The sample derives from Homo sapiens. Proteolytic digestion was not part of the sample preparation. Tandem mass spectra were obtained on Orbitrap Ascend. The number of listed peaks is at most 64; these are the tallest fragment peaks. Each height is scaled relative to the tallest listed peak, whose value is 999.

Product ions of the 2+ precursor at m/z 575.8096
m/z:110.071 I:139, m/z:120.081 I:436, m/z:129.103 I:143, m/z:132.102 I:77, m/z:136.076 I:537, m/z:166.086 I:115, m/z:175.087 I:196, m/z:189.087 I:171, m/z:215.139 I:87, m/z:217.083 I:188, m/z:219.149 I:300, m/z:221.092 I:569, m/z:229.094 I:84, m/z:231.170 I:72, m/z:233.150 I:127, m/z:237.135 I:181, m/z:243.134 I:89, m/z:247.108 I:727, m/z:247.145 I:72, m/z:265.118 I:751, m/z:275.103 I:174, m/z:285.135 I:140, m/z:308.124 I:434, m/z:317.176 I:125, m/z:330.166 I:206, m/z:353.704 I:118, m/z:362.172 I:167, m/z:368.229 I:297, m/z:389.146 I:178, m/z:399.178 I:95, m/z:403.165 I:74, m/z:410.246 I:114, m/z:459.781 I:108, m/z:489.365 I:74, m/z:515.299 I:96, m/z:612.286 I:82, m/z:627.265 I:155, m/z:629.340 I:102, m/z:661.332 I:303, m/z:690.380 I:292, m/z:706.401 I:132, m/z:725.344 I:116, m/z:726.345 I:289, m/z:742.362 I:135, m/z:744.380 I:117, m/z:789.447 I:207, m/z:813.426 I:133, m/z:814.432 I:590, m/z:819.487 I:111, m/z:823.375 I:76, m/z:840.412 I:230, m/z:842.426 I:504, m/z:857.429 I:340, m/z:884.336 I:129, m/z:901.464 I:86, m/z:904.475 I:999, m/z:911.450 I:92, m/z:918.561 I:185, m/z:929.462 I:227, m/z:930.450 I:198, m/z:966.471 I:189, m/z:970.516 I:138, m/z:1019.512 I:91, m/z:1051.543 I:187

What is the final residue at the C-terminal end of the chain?
Leucine or isoleucine, i.e. L/I.

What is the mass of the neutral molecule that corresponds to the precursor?
Multiplying (m/z − 1.00728) by 2 gives a neutral mass of 1149.605 Da.

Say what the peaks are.
132.10 y(1), 690.38 y(6), 789.45 y(7), 904.48 y(8), 1051.54 y(9), 247.15 b(2), 362.17 b(3), 1019.51 b(9), 219.15 a(2), 330.17 internal VTE, 120.08 imm(F)

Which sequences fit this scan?
VFDVTERTAL
Reliability: 98%
Next best: n/a
Likely co-fragmented peptide: EYNNNFHVL (2+, m/z 575.27): 231.17 y(2), 368.23 y(3), 515.30 y(4), 629.34 y(5), 857.43 y(7)